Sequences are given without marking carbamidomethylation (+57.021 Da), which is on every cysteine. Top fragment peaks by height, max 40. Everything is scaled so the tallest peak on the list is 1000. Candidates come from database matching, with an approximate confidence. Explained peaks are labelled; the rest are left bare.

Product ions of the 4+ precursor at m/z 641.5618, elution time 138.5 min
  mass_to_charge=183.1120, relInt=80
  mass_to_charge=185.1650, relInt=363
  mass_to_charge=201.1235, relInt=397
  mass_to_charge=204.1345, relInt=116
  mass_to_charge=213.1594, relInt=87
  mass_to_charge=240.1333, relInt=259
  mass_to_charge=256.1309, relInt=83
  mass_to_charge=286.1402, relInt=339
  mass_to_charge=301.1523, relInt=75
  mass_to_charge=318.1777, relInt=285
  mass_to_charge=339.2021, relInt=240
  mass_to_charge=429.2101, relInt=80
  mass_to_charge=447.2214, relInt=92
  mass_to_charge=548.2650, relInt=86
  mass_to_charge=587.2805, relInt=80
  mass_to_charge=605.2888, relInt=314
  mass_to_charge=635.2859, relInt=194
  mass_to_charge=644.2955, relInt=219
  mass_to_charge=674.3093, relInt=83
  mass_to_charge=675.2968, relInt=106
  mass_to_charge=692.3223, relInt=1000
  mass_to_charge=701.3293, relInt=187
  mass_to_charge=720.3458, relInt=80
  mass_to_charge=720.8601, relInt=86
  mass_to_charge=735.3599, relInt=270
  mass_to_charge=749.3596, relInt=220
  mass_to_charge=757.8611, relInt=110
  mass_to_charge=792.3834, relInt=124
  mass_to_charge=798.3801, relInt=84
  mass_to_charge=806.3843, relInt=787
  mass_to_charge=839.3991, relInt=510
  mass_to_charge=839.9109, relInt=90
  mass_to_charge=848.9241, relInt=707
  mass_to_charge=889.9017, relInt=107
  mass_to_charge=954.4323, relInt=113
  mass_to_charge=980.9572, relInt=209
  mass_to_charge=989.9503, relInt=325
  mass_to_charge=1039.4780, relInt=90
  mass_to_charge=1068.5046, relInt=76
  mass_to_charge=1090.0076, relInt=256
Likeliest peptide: no confident match
Neutral mass: 2562.218 Da

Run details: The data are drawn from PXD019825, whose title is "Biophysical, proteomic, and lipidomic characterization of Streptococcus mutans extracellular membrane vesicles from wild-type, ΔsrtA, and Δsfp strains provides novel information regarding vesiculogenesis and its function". Sample source (organism): Streptococcus mutans serotype C. Protease for the digest: trypsin. Mass spectrometer: Q Exactive HF.